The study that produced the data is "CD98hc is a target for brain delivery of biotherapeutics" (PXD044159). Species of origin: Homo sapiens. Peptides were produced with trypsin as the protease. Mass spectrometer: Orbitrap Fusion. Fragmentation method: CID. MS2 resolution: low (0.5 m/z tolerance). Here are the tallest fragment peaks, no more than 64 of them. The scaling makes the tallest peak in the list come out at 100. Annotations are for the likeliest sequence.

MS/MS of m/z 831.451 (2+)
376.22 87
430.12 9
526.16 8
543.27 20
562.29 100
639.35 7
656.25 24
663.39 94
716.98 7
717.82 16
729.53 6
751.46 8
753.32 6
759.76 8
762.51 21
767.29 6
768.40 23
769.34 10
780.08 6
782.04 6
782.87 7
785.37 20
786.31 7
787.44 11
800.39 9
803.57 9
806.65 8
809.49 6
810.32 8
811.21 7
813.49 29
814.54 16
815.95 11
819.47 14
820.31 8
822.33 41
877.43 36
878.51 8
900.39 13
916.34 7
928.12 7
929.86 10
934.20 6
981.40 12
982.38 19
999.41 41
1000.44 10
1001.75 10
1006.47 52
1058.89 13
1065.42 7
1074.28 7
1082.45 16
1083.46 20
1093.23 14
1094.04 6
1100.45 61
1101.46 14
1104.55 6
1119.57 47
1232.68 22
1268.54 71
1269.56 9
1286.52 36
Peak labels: y1 (376.22); y2 (562.29); y3 (663.39); y4 (762.51); y5 (877.43); y6 (1006.47); y7 (1119.57); y8 (1232.68); b4 (430.12); b5 (543.27); b6 (656.25); b7 (785.37); b8 (900.39); b9 (999.41); b10 (1100.45); b11 (1286.52); b5-NH3 (526.16); b6-NH3 (639.35); b7-H2O (767.29); b7-NH3 (768.40); b9-H2O (981.40); b9-NH3 (982.38); b10-H2O (1082.45); b10-NH3 (1083.46); b11-H2O (1268.54); precursor-H2O²⁺ (822.33); b7-NH3 M+1 (769.34); b7 M+1 (786.31); y5 M+1 (878.51); b9 M+1 (1000.44); b10 M+1 (1101.46)
Leading candidate: DSNLLLEDVTWK[TMT6plex]
Chance of being right: 99%
Mods: a TMT 6/10/11-plex tag on K12
Calculated monoisotopic mass: 1660.8875 Da
Matched intensity: 76%
Cleavages seen: 8 of 11
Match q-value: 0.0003
Protein match: Pyruvate dehydrogenase phosphatase regulatory subunit, mitochondrial (PDPR, Q8NCN5)
Position in protein: 609-620